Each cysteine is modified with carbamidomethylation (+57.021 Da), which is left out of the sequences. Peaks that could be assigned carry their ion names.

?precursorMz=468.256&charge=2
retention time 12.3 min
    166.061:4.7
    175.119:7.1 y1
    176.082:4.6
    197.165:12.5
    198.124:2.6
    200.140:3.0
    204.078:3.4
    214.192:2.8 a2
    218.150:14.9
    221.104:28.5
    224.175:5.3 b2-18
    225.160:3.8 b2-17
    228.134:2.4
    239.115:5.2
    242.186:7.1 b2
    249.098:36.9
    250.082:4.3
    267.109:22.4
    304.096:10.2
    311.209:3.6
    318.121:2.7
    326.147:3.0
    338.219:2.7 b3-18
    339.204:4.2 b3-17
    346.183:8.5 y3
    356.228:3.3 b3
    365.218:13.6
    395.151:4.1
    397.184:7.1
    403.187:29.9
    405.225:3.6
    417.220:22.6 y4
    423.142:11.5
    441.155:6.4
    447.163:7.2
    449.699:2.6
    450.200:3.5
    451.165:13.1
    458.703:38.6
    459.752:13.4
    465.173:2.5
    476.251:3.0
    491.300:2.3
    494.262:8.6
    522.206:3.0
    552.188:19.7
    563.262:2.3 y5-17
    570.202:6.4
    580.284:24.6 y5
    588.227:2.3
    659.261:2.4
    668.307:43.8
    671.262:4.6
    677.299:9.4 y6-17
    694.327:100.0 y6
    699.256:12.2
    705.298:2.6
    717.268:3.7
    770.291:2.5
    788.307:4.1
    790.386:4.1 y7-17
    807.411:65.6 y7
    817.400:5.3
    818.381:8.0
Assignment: KLNYAGNR [0.99]
Monoisotopic mass: 934.4985 Da; Share of listed intensity explained: 37%; Cleavages seen: 6 of 7; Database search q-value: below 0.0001; Source protein: ATPase dynein-related AAA domain-containing protein (aq_2011, O67811); Protein positions: 213-220; Taxon: Aquifex aeolicus; Order not shown by the fragments: G6-N7

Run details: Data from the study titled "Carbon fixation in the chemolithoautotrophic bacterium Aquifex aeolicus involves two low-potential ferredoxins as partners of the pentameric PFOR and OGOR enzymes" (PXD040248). Sample: Aquifex aeolicus. The sample: strain: VF5; material: cells; medium: SME mineral medium with H2/CO2 and thiosulfate; time: late exponential phase; extract: soluble fraction. The proteins had been digested by trypsin. Measured on Q Exactive (HCD).